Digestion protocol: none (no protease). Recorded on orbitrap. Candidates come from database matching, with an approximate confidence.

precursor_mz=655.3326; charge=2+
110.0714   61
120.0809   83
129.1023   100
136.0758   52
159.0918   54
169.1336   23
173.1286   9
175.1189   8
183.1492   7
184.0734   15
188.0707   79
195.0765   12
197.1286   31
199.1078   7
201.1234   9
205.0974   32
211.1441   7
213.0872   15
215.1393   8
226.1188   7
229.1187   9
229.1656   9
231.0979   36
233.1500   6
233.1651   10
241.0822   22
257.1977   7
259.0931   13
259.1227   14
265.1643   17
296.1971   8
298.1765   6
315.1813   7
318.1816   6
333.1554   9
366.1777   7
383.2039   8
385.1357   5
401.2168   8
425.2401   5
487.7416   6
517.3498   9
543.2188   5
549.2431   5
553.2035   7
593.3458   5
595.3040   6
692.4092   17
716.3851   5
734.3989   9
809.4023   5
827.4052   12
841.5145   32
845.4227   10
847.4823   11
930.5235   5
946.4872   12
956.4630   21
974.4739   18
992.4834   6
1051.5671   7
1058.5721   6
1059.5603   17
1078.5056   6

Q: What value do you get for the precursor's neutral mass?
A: Subtract 1.00728 from the m/z and multiply the result by 2: 1308.651 Da.

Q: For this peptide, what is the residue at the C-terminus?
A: Tryptophan, i.e. W.

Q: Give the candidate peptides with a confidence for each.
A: EEGSWKKFIW
Estimated confidence: near certain, 99%

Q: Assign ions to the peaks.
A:
120.0809	immonium F
159.0918	immonium W
205.0974	y(1)
231.0979	a(2)
241.0822	b(2)-H2O
259.0931	b(2)
318.1816	y(2)
385.1357	b(4)-H2O
487.7416	b(8)-H2O²⁺
517.3498	internal KKFI
593.3458	y(4)
827.4052	b(7)-H2O
845.4227	b(7)
974.4739	b(8)-H2O
992.4834	b(8)
1051.5671	y(8)

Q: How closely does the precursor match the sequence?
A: We calculate m/z 655.3324, so the error is +0.3 ppm.

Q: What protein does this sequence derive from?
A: Sodium/potassium-transporting ATPase subunit beta-1 (ATP1B1, P05026), residues 8 to 17.

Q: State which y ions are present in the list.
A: y1, y2, y4 and y8.

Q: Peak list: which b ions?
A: b2, b7 and b8.